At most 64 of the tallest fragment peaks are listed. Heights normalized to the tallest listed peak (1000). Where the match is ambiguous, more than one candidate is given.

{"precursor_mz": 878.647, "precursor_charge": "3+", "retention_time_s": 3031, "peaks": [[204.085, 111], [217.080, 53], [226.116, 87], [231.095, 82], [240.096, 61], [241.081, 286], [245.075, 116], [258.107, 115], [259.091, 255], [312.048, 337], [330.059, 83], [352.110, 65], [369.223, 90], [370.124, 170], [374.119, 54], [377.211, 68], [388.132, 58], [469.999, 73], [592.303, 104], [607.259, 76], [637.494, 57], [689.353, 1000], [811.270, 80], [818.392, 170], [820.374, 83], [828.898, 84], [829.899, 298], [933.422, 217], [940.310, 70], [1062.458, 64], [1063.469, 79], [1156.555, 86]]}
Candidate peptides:
1. EQES(+79.97)DEEEEEEEEDEPSGATTR, fairly confident, 90%
Mods: phosphorylation on S4; Molecular formula: C98H149N26O57P; Monoisotopic mass: 2632.9297 Da; Bond coverage: 7 of 21; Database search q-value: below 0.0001; Observed mass: 2632.919 Da; Stretches of unproven order: E1-Q2, E3-E12, S17-A19, T20-R22
What each peak is:
217.080: internal DE-CO
231.095: internal EE-CO
240.096: b2-H2O
241.081: b2-NH3
245.075: internal DE
258.107: b2
259.091: internal EE
370.124: b3-NH3
374.119: internal DEE
377.211: y3
388.132: internal EEE
592.303: y6
689.353: y7
818.392: y8
933.422: y9
1062.458: y10
1063.469: y10 M+1

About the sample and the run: Species in the dataset: Macaca mulatta and Rattus norvegicus. Sample conditions: material: dorsolateral prefrontal cortex; time: 19.5 years of age; age group: aged, low tau phosphorylation; extract: heat-stable fraction, TiO2 phosphopeptide enrichment. Digestion of the proteins employed trypsin. Mass spectrometer used: Q Exactive.